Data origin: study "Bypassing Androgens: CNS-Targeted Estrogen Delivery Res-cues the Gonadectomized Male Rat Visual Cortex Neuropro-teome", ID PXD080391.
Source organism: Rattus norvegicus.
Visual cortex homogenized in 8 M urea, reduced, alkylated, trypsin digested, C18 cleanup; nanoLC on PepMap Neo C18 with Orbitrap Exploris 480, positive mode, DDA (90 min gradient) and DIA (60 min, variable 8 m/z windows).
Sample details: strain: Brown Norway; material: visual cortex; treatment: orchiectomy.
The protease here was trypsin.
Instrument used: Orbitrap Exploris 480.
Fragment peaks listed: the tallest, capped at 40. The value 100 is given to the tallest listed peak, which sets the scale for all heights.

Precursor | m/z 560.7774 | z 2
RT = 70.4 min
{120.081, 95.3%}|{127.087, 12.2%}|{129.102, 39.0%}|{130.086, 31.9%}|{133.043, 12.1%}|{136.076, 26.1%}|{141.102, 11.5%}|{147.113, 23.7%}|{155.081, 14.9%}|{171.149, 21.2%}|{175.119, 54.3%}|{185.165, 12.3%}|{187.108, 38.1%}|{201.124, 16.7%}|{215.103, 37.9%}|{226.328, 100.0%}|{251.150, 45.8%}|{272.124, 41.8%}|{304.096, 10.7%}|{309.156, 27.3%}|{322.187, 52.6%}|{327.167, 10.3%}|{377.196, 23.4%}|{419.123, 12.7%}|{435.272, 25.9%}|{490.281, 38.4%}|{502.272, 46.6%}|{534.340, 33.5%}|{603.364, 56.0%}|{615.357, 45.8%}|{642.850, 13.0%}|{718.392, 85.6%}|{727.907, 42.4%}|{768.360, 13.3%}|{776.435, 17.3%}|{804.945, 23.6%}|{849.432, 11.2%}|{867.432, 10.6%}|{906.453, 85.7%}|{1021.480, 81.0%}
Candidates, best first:
#1 VDGMDILCVR, very high, 99%
PTMs: none
Formula: C46H81N13O15S2
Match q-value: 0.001
Residues the ladder does not order: C8-V9
Fragment annotation: {"y8+": 906.453, "y6+": 718.392, "y9+": 1021.480, "y5+": 603.364, "y1+": 175.119, "b3+": 272.124, "y4+": 490.281, "a2+": 187.108, "b2+": 215.103, "y3+": 377.196, "int. DGMD": 419.123, "y7+": 849.432, "int. DGM": 304.096}